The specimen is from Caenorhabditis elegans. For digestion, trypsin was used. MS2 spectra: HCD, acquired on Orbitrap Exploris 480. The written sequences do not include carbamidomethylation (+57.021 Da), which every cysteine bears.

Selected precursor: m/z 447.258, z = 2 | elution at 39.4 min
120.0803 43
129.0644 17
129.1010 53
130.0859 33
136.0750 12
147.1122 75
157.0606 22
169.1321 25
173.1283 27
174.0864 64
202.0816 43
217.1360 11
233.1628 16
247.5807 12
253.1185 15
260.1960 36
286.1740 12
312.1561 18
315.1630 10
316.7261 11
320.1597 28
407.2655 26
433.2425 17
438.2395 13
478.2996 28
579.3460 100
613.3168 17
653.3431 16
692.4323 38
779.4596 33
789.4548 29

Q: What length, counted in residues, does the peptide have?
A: It contains 8 residues.

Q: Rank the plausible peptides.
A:
  NSLTAFIK [very high, 99%]

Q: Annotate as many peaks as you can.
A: 120.0803 (F immonium), 129.1010 (y1-H2O), 130.0859 (y1-NH3), 147.1122 (y1), 174.0864 (a2), 202.0816 (b2), 260.1960 (y2), 286.1740 (internal LTA), 315.1630 (b3), 320.1597 (internal TAF), 407.2655 (y3), 433.2425 (internal LTAF), 478.2996 (y4), 579.3460 (y5), 692.4323 (y6), 779.4596 (y7)

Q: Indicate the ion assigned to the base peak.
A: The m/z 579.3460 peak is y5, meaning the last 5 residues (TAFIK), charge 1+.

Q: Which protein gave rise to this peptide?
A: Neuroglian (sax-7, Q53U87), residues 649 to 656.

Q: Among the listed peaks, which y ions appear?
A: y1, y2, y3, y4, y5, y6 and y7.

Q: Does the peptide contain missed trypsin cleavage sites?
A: No missed sites.